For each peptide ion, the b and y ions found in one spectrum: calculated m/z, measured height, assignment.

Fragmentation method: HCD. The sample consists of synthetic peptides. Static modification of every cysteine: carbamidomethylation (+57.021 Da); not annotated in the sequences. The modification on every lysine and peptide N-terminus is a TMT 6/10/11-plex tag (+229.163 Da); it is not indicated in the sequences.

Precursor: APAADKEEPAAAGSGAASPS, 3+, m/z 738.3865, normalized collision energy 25
203.103	100	y2+
290.135	20	y3+
301.207	3	b1+
361.172	1	y4+
571.335	3	b7++
635.856	18	b8++
655.361	3	b5+
719.901	9	b10++
755.419	17	b11++
790.938	19	b12++
819.449	7	b13++
862.965	7	b14++
891.475	8	b15++
926.994	17	b16++
962.512	33	b17++
1006.028	78	b18++

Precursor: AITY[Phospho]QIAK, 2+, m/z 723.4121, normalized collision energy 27
301.207	84	b1+
376.276	86	y1+
414.291	100	b2+
447.313	60	y2+
515.339	29	b3+
560.397	11	y3+
573.312	15	y7++
688.456	19	y4+
886.427	28	b5+
931.485	21	y5+
999.511	29	b6+
1032.533	76	y6+
1070.548	48	b7+
1145.617	42	y7+

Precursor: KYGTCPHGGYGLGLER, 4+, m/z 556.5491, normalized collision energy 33
175.119	28	y1+
294.218	3	b1++
304.162	3	y2+
404.260	5	b3++
417.246	3	y3+
434.906	48	b7+++
453.913	45	b8+++
454.784	24	b4++
472.920	55	b9+++
474.267	22	y4+
527.275	23	b10+++
529.773	5	y10++
534.799	100	b5++
546.282	46	b11+++
578.299	6	y11++
583.326	5	b6++
583.976	11	b12+++
587.351	8	y5+
602.984	24	b13+++
644.373	34	y6+
651.855	10	b7++
683.692	9	b15+++
708.877	5	b9++
807.436	12	y7+
818.919	6	b11++
864.457	28	y8+
903.972	5	b13++
921.479	76	y9+
1058.538	5	y10+

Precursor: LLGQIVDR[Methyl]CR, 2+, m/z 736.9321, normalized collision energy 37
175.119	50	y1+
335.150	19	y2+
343.254	100	b1+
456.338	44	b2+
505.266	65	y3+
509.267	5	y8++
513.360	18	b3+
565.809	3	y9++
569.861	15	b8++
641.418	43	b4+
649.876	13	b9++
754.502	30	b5+
853.571	16	b6+
960.504	4	y7+
968.598	61	b7+
1017.526	4	y8+
1130.610	3	y9+
1138.715	4	b8+
1298.745	15	b9+

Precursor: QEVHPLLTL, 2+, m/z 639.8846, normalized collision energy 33
233.150	5	y2+
346.234	3	y3+
358.229	2	b1+
362.203	61	b4++
410.729	28	b5++
467.271	100	b6++
487.271	11	b2+
523.813	70	b7++
556.370	18	y5+
574.337	18	b8++
586.340	26	b3+
723.399	69	b4+
933.536	3	b6+
1046.620	1	b7+

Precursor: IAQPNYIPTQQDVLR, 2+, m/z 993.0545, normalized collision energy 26
343.254	33	b1+
387.271	17	y3+
414.291	17	b2+
542.350	100	b3+
956.516	67	y8+
1029.593	50	b7+
1443.759	83	y12+
1642.855	33	y14+

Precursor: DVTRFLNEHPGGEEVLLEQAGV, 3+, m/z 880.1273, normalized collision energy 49
118.086	13	y1+
175.108	18	y2+
345.197	39	b1+
351.211	8	b4++
424.745	3	b5++
444.266	17	b2+
481.287	4	b6++
538.309	19	b7++
545.313	9	b3+
602.830	100	b8++
671.359	84	b9++
701.414	6	b4+
719.886	4	b10++
748.396	7	b11++
776.907	7	b12++
841.428	13	b13++
848.483	3	b5+
905.950	10	b14++
961.567	3	b6+
1075.610	9	b7+
1204.652	20	b8+
1341.711	11	b9+

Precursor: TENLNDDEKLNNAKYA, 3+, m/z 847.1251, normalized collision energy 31
460.260	25	b2+
681.413	25	y4+
690.424	25	y8++
754.945	100	y9++
759.396	50	b9++
795.456	50	y5+
812.459	75	y10++
815.938	50	b10++
872.960	25	b11++
916.457	50	b6+
1031.484	50	b7+

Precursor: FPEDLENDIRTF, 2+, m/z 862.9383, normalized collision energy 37
166.086	2	y1+
267.134	4	y2+
377.239	47	b1+
423.235	5	y3+
474.291	2	b2+
536.319	100	y4+
603.334	6	b3+
651.346	3	y5+
674.823	1	y11++
718.361	36	b4+
729.875	6	b10++
765.389	9	y6+
831.445	9	b5+
894.432	3	y7+
960.488	9	b6+
1007.516	28	y8+
1074.531	3	b7+
1122.543	9	y9+
1189.557	35	b8+
1251.585	4	y10+
1302.641	3	b9+
1348.638	46	y11+

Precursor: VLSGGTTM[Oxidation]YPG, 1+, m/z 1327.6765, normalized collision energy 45
173.092	12	y2+
329.239	100	b1+
442.323	37	b2+
529.355	16	b3+
586.376	12	b4+
643.398	16	b5+
744.445	8	b6+
845.493	3	b7+